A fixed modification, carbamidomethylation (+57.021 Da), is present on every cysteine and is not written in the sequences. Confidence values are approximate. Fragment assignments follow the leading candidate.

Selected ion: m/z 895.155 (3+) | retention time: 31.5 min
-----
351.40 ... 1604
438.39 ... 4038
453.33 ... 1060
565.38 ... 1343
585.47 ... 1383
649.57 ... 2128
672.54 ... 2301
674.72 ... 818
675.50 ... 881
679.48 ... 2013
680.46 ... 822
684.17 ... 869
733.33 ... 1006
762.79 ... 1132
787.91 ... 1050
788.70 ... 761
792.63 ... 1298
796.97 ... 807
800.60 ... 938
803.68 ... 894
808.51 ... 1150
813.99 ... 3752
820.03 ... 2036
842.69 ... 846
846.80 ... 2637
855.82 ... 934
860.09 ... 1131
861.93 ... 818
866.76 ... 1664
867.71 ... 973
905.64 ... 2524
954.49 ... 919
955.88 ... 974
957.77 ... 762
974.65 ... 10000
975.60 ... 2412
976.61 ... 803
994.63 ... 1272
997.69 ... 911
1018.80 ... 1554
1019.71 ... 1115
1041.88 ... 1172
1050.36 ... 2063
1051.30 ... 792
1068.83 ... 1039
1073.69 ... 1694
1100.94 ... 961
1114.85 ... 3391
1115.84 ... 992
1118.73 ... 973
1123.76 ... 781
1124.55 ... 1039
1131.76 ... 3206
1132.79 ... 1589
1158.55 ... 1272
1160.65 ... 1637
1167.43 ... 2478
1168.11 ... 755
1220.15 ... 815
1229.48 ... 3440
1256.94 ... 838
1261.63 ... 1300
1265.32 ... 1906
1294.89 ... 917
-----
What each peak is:
- y3, 351.40
- y4, 438.39
- y5, 585.47
- y6, 672.54
- b6, 679.48
- b6 M+1, 680.46
- b13++, 762.79
- y7, 800.60
- b15-H2O++, 846.80
- b15++, 855.82
- b8, 905.64
- y9-NH3, 957.77
- y9, 974.65
- y9 M+1, 975.60
- b18-H2O++, 997.69
- b9, 1018.80
- b9 M+1, 1019.71
- b19++, 1050.36
- y10, 1073.69
- b20-H2O++, 1114.85
- b20++, 1123.76
- b10, 1131.76
- b10 M+1, 1132.79
- y11, 1160.65
- b21++, 1167.43
- y22++, 1229.48
- b23++, 1265.32
- b11, 1294.89
Rank 1: ILPQINPELLYQTSVSSQSFSPVK(+8) (99%)
Elemental formula: C116[13C]6H195N27[15N]2O38 | Matched intensity: 59% | Bonds covered: 15 of 23 | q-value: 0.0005 | Protein: MORC family CW-type zinc finger protein 3 (Morc3, F7BJB9) | Position in protein: 485-508 | Organism: Mus musculus | Stretches of unproven order: P3-N6, P7-E8, Q12-T13, P22-V23

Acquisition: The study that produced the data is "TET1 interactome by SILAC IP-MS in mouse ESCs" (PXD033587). The sample originates from Mus musculus. Experimental condition: material: embryonic stem cells; silac mix: empty vector IP (light) vs Tet1 FLAG IP (heavy). The protease used was trypsin. How were the spectra acquired? On LTQ Orbitrap Velos, using CID. Fragment m/z values are accurate only to about 0.5.